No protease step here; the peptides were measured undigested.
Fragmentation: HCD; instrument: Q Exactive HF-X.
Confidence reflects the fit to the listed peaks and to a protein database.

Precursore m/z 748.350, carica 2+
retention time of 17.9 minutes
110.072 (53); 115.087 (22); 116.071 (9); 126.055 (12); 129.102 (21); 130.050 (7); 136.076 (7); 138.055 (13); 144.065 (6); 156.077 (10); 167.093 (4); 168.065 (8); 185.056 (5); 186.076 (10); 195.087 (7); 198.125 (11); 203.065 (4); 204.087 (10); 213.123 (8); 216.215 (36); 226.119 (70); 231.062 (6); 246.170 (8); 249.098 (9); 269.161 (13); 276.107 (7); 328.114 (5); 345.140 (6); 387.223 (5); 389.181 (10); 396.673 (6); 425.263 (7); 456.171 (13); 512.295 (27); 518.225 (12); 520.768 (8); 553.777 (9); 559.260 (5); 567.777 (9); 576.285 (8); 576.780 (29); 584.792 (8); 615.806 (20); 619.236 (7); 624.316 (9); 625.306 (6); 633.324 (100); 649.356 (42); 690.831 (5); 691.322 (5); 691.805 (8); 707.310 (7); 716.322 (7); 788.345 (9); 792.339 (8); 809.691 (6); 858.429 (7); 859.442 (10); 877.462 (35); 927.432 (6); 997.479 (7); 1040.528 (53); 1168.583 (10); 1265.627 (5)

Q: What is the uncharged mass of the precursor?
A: (m/z − 1.00728) × 2 = 1494.685 Da.

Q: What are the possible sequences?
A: DDPQYEVHSRHL, 99%

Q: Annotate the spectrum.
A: imm. H (110.072) | imm. Y (136.076) | internal PQ-28 (198.125) | a2 (203.065) | internal PQ (226.119) | b2 (231.062) | y2 (269.161) | b3 (328.114) | internal PQY (389.181) | y3 (425.263) | b4 (456.171) | y4 (512.295) | internal PQYE (518.225) | y8^2 (520.768) | y9-17^2 (576.285) | y9^2 (584.792) | b5 (619.236) | y10-18^2 (624.316) | y10^2 (633.324) | y5 (649.356) | y11^2 (690.831) | y7 (877.462) | y8 (1040.528) | y9 (1168.583)